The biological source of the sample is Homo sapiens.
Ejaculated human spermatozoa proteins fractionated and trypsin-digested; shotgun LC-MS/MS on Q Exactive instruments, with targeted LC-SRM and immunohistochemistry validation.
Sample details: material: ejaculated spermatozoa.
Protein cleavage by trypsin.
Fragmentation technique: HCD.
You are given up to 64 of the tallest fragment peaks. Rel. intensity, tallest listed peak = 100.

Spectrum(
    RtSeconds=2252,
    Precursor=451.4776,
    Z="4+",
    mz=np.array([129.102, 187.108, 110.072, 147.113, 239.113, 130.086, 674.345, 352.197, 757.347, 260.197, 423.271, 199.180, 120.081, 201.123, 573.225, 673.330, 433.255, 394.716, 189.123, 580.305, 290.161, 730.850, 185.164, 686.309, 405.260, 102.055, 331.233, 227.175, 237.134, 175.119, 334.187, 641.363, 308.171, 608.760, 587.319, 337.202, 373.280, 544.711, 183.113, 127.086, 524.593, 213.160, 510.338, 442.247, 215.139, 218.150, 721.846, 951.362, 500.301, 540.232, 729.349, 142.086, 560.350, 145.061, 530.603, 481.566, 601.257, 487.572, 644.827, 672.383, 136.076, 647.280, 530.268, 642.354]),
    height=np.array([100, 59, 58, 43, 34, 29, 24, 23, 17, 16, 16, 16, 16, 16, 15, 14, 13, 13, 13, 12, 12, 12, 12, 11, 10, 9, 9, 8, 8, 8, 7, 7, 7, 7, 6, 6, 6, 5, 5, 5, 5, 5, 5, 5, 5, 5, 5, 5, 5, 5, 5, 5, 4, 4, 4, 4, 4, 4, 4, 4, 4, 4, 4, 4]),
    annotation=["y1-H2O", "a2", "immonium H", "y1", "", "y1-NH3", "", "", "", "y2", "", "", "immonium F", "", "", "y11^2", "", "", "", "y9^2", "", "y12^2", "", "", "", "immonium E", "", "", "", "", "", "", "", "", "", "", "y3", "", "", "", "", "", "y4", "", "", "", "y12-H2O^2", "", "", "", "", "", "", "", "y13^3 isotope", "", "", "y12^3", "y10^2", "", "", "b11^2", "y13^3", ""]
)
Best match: DVKN[+0.9840]GEC[+57.0215]FRADHLLK
Conf.: firm
Modified residues: deamidation on N4 and carbamidomethylation on C7; Formula: C77H123N23O25S; Cleavages seen: 9 of 14; Source protein: Glycine--tRNA ligase (GARS1, P41250); Location: 205-219; Neutral mass: 1801.881 Da; Order not shown by the fragments: D1-V2, C7-D11